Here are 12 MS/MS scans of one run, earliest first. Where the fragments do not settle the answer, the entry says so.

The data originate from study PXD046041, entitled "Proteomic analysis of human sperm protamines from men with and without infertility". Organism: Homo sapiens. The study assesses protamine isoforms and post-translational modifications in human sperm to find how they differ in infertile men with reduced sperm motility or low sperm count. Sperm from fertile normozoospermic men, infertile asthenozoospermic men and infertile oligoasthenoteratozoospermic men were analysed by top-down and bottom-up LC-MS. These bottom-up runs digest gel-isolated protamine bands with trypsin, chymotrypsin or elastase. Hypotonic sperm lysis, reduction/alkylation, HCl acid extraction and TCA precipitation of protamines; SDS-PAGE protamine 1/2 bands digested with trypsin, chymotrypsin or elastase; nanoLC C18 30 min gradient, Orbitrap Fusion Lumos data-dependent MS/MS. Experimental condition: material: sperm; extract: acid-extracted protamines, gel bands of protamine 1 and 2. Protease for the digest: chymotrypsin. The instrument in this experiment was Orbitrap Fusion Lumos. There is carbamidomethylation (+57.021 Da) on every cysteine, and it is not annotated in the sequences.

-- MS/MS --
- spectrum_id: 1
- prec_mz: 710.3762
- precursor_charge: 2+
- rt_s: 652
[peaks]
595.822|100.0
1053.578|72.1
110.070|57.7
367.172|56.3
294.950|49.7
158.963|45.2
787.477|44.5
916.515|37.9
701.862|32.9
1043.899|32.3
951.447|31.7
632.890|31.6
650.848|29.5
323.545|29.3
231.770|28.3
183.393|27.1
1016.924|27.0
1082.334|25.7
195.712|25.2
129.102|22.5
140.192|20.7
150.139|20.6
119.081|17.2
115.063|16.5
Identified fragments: 110.070 = H immonium; 367.172 = b3; 595.822 = y10^2; 650.848 = b11^2; 701.862 = prec-NH3^2; 787.477 = y7; 916.515 = y8; 1053.578 = y9
Putative IDs:
- TQHHEVNVRKAT (0.90)
Molecular formula: C59H98N22O19
Monoisotopic mass: 1418.7379 Da
Explained intensity: 49%
Organism: Homo sapiens
Precursor neutral mass: 1418.738 Da

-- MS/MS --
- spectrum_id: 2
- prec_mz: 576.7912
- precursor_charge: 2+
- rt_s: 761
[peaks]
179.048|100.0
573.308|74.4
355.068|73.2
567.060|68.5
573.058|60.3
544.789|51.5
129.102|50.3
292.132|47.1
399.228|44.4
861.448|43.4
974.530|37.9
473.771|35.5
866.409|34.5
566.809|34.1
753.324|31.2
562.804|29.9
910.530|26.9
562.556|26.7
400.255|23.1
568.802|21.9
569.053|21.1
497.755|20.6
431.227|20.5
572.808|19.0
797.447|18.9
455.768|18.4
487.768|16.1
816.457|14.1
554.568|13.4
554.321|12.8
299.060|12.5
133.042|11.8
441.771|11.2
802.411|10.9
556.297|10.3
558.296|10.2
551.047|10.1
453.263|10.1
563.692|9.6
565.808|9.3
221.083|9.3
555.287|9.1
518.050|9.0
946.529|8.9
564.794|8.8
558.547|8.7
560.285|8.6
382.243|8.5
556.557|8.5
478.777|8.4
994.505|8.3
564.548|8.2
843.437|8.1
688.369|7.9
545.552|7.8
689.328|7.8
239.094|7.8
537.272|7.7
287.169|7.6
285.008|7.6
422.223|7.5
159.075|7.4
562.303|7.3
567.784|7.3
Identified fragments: 133.042 = C(cam) immonium; 159.075 = b2; 179.048 = y1; 287.169 = b3; 292.132 = y2; 382.243 = b4-H2O; 400.255 = b4; 422.223 = b8-H2O^2; 431.227 = b8^2; 487.768 = b9^2; 497.755 = y8^2; 544.789 = prec-CH4SO^2; 567.784 = prec-H2O^2; 689.328 = y6-CH4SO; 753.324 = y6; 797.447 = b8-CH4SO; 802.411 = y7-CH4SO; 843.437 = b8-H2O; 861.448 = b8; 866.409 = y7; 910.530 = b9-CH4SO; 974.530 = b9; 994.505 = y8
Putative IDs:
- GTKIKDAM(ox)IC (0.99)
Molecular formula: C47H85N13O16S2
Monoisotopic mass: 1151.5679 Da
Explained intensity: 40%
Organism: Bos taurus
Precursor neutral mass: 1151.568 Da

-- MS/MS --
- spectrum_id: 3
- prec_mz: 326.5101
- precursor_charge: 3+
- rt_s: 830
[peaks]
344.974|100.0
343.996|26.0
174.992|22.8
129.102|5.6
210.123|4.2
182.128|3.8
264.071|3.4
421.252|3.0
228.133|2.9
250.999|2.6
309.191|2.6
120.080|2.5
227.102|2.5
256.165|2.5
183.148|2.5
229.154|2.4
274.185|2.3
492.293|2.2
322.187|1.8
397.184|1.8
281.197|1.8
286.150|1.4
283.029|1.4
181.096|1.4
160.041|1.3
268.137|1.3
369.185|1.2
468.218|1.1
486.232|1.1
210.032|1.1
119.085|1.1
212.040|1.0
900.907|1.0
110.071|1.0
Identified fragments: 120.080 = F immonium; 268.137 = b2-H2O; 286.150 = b2; 322.187 = y2; 397.184 = b3-H2O; 421.252 = y3; 468.218 = b4-H2O; 486.232 = b4; 492.293 = y4
Putative IDs:
- EREAAVRF (0.90)
Molecular formula: C42H68N14O13
Monoisotopic mass: 976.5090 Da
Explained intensity: 8%
Organism: Homo sapiens
Precursor neutral mass: 976.508 Da

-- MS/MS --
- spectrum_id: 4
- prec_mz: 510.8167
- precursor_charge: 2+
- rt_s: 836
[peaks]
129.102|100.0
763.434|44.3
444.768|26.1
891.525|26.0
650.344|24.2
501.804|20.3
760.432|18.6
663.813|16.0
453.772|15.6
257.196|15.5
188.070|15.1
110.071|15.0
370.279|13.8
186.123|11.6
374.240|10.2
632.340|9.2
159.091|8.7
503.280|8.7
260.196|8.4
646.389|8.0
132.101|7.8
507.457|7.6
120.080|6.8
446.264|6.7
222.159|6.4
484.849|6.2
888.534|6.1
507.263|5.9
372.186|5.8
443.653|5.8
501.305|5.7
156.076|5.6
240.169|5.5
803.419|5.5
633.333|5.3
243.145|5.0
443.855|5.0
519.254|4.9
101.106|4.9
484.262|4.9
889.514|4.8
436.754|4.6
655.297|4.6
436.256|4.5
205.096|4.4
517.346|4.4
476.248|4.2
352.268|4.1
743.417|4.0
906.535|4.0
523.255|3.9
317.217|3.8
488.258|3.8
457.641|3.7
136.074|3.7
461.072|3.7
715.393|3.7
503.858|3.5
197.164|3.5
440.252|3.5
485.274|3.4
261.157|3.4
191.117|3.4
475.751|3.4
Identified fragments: 101.106 = a1; 120.080 = F immonium; 132.101 = y1; 186.123 = internal GK; 240.169 = b2-NH3; 243.145 = internal GGK; 257.196 = b2; 260.196 = y2; 261.157 = internal IF; 317.217 = y3; 352.268 = b3-H2O; 370.279 = b3; 372.186 = internal EGGK; 374.240 = y4; 436.256 = b8-NH3^2; 436.754 = b8-NH3^2 M+1; 444.768 = b8^2; 446.264 = y8^2; 485.274 = y5-H2O; 501.305 = prec-H2O^2; 501.804 = prec-NH3^2; 503.280 = y5; 517.346 = b4; 632.340 = y6-H2O; 646.389 = b5; 650.344 = y6; 760.432 = b7; 763.434 = y7; 888.534 = b8; 891.525 = y8
Putative IDs:
- KKIFEGGKL at M+1 (0.99)
Molecular formula: C48H82N12O12
Monoisotopic mass: 1018.6175 Da
Explained intensity: 52%
Organism: Homo sapiens
Precursor neutral mass: 1019.619 Da (M+1 peak)

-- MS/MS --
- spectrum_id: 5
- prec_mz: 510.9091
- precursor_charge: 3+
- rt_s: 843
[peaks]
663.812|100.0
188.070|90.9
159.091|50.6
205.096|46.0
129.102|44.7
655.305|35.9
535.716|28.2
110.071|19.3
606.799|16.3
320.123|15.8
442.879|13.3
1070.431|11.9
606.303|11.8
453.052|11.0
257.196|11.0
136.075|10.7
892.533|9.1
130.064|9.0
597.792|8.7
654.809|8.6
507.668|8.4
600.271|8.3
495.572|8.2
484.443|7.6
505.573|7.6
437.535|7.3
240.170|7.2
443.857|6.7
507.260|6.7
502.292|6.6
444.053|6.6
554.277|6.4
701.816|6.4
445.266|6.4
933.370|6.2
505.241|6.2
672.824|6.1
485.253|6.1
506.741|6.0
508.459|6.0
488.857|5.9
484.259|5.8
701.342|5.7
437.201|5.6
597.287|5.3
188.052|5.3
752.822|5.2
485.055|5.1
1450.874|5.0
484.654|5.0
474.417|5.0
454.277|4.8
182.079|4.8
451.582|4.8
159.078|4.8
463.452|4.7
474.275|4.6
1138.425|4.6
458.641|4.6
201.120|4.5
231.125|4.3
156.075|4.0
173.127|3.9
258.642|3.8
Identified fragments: 110.071 = H immonium; 129.102 = b2^2; 159.091 = W immonium; 205.096 = y1; 240.170 = b2-NH3; 257.196 = b2; 320.123 = y2; 597.287 = b10-H2O^2; 597.792 = b10-NH3^2; 606.303 = b10^2; 606.799 = b10^2 M+1; 654.809 = b11-H2O^2; 655.305 = b11-NH3^2; 663.812 = b11^2; 701.816 = y11^2
Putative IDs:
- KKHCEGRDLSDW (0.90)
Molecular formula: C64H99N21O21S
Monoisotopic mass: 1529.7045 Da
Explained intensity: 48%
Organism: Homo sapiens
Precursor neutral mass: 1529.705 Da

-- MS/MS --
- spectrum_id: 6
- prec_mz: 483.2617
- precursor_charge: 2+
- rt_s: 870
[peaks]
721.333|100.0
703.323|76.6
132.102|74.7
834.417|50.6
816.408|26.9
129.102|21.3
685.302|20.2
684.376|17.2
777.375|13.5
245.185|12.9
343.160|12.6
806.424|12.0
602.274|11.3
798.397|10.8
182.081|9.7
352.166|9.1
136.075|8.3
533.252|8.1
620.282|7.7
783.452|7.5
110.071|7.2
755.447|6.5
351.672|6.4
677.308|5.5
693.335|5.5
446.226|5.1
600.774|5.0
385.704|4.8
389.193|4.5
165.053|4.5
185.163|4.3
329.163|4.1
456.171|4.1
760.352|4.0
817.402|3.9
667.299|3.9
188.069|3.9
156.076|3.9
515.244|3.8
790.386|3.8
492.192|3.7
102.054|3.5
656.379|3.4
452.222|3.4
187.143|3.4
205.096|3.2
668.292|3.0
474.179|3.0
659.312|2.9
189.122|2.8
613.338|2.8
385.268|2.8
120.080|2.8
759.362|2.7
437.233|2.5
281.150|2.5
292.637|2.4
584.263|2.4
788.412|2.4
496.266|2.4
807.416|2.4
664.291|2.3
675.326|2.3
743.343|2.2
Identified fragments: 102.054 = E immonium; 132.102 = y1; 245.185 = y2; 352.166 = b7-H2O^2; 446.226 = b4; 515.244 = b5-H2O; 533.252 = b5; 602.274 = b6-H2O; 620.282 = b6; 693.335 = a7; 703.323 = b7-H2O; 721.333 = b7; 806.424 = a8; 816.408 = b8-H2O; 834.417 = b8
Putative IDs:
- KTSESSTIL (0.99)
Molecular formula: C40H72N10O17
Monoisotopic mass: 964.5077 Da
Explained intensity: 61%
Precursor neutral mass: 964.509 Da

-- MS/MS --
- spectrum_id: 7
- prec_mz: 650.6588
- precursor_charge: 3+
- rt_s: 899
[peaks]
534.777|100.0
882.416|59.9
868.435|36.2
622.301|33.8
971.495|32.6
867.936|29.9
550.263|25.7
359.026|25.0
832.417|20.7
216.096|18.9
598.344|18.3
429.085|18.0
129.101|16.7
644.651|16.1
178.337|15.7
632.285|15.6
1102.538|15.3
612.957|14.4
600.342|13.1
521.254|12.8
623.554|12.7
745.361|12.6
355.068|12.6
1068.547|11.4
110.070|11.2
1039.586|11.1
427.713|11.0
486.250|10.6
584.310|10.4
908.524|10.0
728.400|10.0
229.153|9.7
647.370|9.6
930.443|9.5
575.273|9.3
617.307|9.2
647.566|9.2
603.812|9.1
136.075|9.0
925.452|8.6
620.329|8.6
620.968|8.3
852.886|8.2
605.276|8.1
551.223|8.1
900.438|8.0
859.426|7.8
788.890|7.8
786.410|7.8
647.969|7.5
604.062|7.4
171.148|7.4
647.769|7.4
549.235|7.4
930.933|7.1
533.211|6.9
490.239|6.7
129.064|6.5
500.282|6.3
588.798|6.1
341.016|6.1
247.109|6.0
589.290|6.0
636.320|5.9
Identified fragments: 110.070 = H immonium; 216.096 = b2; 229.153 = y2; 486.250 = y8^2; 490.239 = b9^2; 534.777 = y9^2; 584.310 = y5-NH3; 644.651 = prec-H2O^3; 745.361 = b7; 832.417 = y14^2; 852.886 = b15-NH3^2; 859.426 = y15-NH3^2; 867.936 = y15^2; 868.435 = y15^2 M+1; 882.416 = b8; 971.495 = y8; 1068.547 = y9
Putative IDs:
- TNASSQRHPPCLSQ(deam)RPL (0.45)
- none of these (0.55)
Precursor neutral mass: 1948.955 Da

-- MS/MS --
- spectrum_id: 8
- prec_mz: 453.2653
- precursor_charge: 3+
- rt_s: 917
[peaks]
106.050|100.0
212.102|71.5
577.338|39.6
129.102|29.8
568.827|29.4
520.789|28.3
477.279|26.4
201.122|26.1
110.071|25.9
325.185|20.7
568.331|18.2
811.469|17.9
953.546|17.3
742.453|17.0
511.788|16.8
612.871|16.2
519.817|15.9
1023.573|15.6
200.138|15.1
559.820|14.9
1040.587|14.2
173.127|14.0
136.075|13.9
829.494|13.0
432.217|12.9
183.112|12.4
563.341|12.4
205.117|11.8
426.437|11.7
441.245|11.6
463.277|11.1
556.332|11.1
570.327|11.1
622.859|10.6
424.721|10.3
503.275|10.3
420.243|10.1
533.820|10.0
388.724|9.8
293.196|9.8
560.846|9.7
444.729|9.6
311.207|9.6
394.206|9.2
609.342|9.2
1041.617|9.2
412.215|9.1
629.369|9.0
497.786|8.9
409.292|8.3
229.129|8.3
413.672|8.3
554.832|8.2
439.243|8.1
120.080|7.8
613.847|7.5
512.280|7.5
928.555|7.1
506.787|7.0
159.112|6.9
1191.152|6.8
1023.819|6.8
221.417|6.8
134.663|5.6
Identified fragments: 106.050 = y1; 173.127 = a2; 183.112 = b2-H2O; 201.122 = b2; 205.117 = y2; 325.185 = internal PNL; 412.215 = internal PNLS; 477.279 = b9^2; 533.820 = b10^2; 568.331 = b11-H2O^2; 568.827 = b11-NH3^2; 570.327 = y11-H2O^2; 577.338 = b11^2; 613.847 = y12-H2O^2; 622.859 = y12^2; 742.453 = b7; 953.546 = b9
Putative IDs:
- ISASRKVPNLSVS (0.99)
Molecular formula: C58H104N18O19
Monoisotopic mass: 1356.7725 Da
Explained intensity: 39%
Organism: Homo sapiens
Precursor neutral mass: 1356.774 Da

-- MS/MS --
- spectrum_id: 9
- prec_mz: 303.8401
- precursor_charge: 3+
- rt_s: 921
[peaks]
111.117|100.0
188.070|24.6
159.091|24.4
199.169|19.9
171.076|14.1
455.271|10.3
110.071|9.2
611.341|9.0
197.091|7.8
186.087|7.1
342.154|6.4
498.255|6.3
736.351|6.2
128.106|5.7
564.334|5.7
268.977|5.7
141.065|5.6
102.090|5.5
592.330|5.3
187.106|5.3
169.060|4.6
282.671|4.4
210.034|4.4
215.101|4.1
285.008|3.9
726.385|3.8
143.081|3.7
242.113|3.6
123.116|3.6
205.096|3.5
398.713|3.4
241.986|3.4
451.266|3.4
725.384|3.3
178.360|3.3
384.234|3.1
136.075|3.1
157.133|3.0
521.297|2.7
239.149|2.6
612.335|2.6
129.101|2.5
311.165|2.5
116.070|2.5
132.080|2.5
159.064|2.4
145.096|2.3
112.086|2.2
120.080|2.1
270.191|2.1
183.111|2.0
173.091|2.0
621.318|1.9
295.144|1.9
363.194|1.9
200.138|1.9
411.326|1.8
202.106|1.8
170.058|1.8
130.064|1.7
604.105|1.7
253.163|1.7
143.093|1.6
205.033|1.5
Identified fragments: 110.071 = H immonium; 112.086 = R-NH3 immonium; 157.133 = a2; 159.091 = W immonium; 205.096 = y1; 342.154 = y2; 363.194 = y5^2; 398.713 = y6^2; 498.255 = y3; 611.341 = y4; 725.384 = y5
Putative IDs:
- LANIRHW (0.99)
Molecular formula: C42H64N14O9
Monoisotopic mass: 908.4981 Da
Explained intensity: 18%
Organism: Homo sapiens
Precursor neutral mass: 908.498 Da

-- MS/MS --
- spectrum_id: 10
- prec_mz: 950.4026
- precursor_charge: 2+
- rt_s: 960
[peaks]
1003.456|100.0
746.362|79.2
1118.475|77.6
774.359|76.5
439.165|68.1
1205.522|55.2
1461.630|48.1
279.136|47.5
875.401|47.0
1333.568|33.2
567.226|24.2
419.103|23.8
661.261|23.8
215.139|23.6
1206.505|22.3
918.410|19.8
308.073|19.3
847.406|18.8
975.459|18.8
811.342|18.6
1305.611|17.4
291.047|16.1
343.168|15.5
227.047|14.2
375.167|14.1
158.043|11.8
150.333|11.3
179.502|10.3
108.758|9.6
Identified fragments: 215.139 = y2-CH4SO; 279.136 = y2; 308.073 = internal CM(ox); 343.168 = b3; 375.167 = y3-CH4SO; 439.165 = y3; 567.226 = y4; 661.261 = b6; 774.359 = b7; 811.342 = b14^2; 847.406 = a8; 875.401 = b8; 975.459 = a9; 1003.456 = b9; 1118.475 = b10; 1205.522 = b11; 1333.568 = b12; 1461.630 = b13
Putative IDs:
- RGEGTCITQN(deam)SQQCM(ox)L (0.98)
Molecular formula: C72H122N24O30S3
Monoisotopic mass: 1898.7921 Da
Explained intensity: 76%
Organism: Homo sapiens
Precursor neutral mass: 1898.791 Da

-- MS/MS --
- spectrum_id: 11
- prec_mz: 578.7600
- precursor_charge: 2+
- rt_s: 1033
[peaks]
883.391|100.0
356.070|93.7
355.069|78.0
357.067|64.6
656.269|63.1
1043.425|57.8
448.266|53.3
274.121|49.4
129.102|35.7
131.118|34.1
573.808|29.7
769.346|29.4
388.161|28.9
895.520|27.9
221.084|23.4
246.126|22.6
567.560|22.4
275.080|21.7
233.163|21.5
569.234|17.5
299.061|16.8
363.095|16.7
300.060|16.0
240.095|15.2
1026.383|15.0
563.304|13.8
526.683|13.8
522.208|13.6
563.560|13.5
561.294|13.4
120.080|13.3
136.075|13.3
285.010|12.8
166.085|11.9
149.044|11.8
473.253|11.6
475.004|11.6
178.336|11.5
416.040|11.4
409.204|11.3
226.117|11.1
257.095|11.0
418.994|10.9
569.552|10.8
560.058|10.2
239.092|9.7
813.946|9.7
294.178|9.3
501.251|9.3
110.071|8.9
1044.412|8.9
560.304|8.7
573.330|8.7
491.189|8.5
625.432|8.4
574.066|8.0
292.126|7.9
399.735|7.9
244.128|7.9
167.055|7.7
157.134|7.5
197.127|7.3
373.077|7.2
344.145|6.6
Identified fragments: 120.080 = F immonium; 166.085 = y1; 246.126 = a2; 274.121 = b2; 294.178 = y2; 363.095 = internal SCD; 388.161 = b3; 409.204 = y3; 473.253 = a4; 491.189 = internal SCDK; 501.251 = b4; 522.208 = y8^2; 569.234 = y4; 656.269 = y5; 769.346 = y6; 883.391 = y7; 1026.383 = y8-NH3; 1043.425 = y8
Putative IDs:
- ICNISCDKF (0.99)
Molecular formula: C48H77N13O16S2
Monoisotopic mass: 1155.5053 Da
Explained intensity: 36%
Organism: Bos taurus
Precursor neutral mass: 1155.505 Da

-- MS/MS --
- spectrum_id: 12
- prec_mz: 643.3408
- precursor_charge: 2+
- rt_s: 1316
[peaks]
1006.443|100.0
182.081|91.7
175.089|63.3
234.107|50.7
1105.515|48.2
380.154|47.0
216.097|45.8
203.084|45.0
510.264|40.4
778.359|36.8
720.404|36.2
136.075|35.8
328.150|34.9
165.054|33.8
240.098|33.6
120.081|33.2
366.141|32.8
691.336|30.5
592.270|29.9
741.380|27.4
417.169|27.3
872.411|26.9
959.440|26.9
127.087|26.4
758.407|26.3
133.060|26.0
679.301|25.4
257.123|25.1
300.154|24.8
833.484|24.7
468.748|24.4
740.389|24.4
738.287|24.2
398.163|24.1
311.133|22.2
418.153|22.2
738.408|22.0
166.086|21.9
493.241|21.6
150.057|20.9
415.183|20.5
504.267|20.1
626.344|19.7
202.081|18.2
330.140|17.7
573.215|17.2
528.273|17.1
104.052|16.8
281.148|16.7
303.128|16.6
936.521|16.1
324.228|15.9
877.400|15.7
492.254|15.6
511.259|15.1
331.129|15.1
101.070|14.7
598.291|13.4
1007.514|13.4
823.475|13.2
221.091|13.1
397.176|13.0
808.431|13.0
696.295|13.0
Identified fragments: 101.070 = a1; 133.060 = y1; 216.097 = y2-H2O; 234.107 = y2; 240.098 = b2-NH3; 257.123 = b2; 303.128 = internal SNT; 311.133 = b3-NH3; 324.228 = internal LPL; 330.140 = y3-H2O; 331.129 = y3-NH3; 397.176 = b4-H2O; 398.163 = b4-NH3; 417.169 = y4-H2O; 418.153 = y4-NH3; 510.264 = b5-H2O; 511.259 = b5-NH3; 528.273 = b5; 626.344 = internal PLLSNT; 720.404 = b7-H2O; 738.408 = b7; 740.389 = y7-H2O; 741.380 = y7-NH3; 758.407 = y7; 833.484 = b8-H2O
Putative IDs:
- QQASLPLLSNTN (0.90)
Molecular formula: C54H92N16O20
Monoisotopic mass: 1284.6674 Da
Explained intensity: 35%
Organism: Bos taurus
Precursor neutral mass: 1284.667 Da